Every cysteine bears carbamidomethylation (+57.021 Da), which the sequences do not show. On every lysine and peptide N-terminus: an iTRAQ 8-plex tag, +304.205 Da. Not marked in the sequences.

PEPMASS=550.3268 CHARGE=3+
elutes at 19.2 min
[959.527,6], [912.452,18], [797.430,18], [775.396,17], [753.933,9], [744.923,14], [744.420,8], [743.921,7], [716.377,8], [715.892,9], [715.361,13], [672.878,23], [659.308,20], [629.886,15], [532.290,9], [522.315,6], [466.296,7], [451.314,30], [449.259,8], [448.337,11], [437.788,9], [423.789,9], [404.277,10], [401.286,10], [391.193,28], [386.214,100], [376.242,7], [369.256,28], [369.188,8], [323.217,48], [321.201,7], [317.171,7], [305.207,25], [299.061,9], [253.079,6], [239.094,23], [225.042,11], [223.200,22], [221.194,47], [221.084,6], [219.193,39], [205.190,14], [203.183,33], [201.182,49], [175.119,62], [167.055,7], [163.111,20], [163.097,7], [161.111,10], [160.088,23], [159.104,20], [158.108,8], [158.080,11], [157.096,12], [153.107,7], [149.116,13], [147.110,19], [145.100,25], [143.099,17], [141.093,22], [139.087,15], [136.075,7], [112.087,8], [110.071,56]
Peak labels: 175.119 y1, 391.193 y3, 775.396 y7, 912.452 y8, 369.256 b1²⁺, 437.788 b2²⁺, 466.296 b3²⁺, 629.886 b6²⁺, 110.071 immonium H, 112.087 immonium R-NH3
Rank 1: KHGVLDSER
Estimated probability: 95%
Close rivals: none in contention
Modified residues: only the fixed ones
Theoretical neutral mass: 1647.9518 Da
Error: +4.1 ppm
Share of listed intensity explained: 21%
Backbone bonds with an ion: 5 of 8
Measured neutral mass: 1647.959 Da

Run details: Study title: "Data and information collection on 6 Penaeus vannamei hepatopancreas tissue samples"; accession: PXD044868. Source species: Penaeus vannamei. Sample conditions: material: hepatopancreas; treatment: white spot syndrome virus infection; time: 12 h post infection. The peptides result from digestion with trypsin. Data were collected on Q Exactive HF.